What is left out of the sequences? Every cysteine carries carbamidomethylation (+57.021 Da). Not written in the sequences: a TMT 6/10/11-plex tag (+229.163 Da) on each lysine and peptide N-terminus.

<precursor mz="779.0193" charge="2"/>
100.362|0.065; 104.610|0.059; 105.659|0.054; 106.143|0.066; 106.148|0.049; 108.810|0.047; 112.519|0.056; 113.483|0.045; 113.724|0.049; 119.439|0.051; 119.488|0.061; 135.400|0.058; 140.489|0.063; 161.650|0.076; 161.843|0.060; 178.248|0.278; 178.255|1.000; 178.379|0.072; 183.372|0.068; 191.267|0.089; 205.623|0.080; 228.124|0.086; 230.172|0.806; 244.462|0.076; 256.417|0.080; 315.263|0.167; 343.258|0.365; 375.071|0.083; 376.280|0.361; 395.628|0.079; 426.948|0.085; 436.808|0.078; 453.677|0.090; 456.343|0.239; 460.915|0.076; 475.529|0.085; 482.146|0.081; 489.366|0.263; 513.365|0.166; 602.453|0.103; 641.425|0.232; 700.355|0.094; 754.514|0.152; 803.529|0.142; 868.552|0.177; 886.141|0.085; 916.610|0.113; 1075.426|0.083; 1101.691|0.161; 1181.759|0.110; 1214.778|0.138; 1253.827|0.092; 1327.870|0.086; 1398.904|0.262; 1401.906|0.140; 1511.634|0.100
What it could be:
1. ILGQINSLLK (99%)
Elemental formula: C66[13C]8H131N15[15N]2O18 | Precursor mass error: +11.1 ppm | Matched intensity: 46% | Cleavages seen: 9 of 9 | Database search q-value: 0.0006 | Protein: Sigma54 specific transcriptional regulator, Fis family (Dhaf_2964, B8FYR4) | Neutral mass: 1556.024 Da | Order not fixed by the main ion series: none
Peak assignments: 230.172 -> tag ion; 315.263 -> a1; 343.258 -> b1; 376.280 -> y1; 456.343 -> b2; 489.366 -> y2; 513.365 -> b3; 602.453 -> y3; 641.425 -> b4; 754.514 -> b5; 803.529 -> y5; 868.552 -> b6; 916.610 -> y6; 1101.691 -> y8; 1181.759 -> b9; 1214.778 -> y9

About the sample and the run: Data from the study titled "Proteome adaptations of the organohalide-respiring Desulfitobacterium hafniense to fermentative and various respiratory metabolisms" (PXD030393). The sample was prepared from Desulfitobacterium hafniense DCB-2. Conditions of this sample: strain: DCB-2; material: cells; extract: OFF-Gel peptide fraction; fraction: 12. Digestion enzyme: trypsin. Instrument: Orbitrap Fusion Lumos (fragmentation by HCD).